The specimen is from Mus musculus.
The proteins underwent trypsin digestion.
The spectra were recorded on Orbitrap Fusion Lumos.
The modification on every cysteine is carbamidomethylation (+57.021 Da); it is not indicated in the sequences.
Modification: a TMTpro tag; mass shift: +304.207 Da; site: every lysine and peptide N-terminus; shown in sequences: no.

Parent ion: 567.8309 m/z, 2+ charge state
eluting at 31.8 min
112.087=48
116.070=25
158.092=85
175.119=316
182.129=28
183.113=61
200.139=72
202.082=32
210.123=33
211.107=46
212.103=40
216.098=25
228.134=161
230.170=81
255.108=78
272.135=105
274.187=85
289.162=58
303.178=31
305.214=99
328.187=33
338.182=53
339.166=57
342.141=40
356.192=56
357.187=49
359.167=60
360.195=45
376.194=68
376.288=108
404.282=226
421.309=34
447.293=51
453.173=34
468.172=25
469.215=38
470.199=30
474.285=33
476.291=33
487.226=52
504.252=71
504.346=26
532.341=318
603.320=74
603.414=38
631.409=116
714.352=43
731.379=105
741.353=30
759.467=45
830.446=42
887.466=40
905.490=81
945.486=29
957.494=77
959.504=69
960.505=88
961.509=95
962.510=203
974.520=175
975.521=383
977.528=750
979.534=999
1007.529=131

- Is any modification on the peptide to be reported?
  None to report.

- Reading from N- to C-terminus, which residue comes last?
  The residue is arginine (R).

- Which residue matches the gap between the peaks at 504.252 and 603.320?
  A residue mass of 99.068, that of valine (V), matches the observed gap of 99.068.

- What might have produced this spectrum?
  1. VQVQSNR	confident, 99%

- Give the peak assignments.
  175.12 (y1), 289.16 (y2), 376.19 (y3), 504.25 (y4), 603.32 (y5), 731.38 (y6), 404.28 (b1), 532.34 (b2), 631.41 (b3), 759.47 (b4), 158.09 (y1-NH3), 272.14 (y2-NH3), 359.17 (y3-NH3), 487.23 (y4-NH3), 714.35 (y6-NH3), 357.19 (y6-H2O²⁺), 376.29 (a1), 504.35 (a2), 603.41 (a3), 356.19 (int(QVQ)), 112.09 (immonium R-NH3), 305.21 (intact tag)

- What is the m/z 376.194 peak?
  mz=376.194; ion=y3; description=the last 3 residues (SNR), charge 1+

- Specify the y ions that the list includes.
  y1, y2, y3, y4, y5 and y6.

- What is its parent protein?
  Microtubule-actin cross-linking factor 1, isoforms 1/2/3/4 (Macf1, Q9QXZ0), residues 246 to 252.

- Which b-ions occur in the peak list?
  b1, b2, b3 and b4.